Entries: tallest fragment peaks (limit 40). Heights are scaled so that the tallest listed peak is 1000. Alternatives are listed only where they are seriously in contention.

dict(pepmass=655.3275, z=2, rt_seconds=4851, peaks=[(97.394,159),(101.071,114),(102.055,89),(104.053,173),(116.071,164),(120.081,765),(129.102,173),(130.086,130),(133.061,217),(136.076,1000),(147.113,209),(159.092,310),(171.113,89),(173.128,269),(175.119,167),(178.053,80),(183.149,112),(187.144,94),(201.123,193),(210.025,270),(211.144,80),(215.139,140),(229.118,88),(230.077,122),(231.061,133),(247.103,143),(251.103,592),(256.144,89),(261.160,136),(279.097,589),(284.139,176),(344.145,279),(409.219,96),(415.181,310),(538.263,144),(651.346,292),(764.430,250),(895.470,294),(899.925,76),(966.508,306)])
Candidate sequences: {"DDIAMILEYAR": 0.99}
Mods: none
Elemental formula: C57H92N14O19S
Calculated mass: 1308.6384 Da
Bond coverage: 8 of 10
Peaks accounted for: 136.076 immonium Y | 415.181 b4 | 966.508 y8 | 895.470 y7 | 651.346 y5 | 344.145 b3 | 764.430 y6 | 104.053 immonium M | 175.119 y1 | 538.263 y4 | 231.061 b2 | 409.219 y3 | 102.055 immonium E

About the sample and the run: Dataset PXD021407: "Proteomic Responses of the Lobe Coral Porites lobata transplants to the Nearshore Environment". Organism: Porites lobata. Sample details: material: coral fragment; extract: host S9 post-mitochondrial protein fraction, tryptic digest. Protein cleavage by trypsin. Instrument and fragmentation method: Q Exactive, HCD.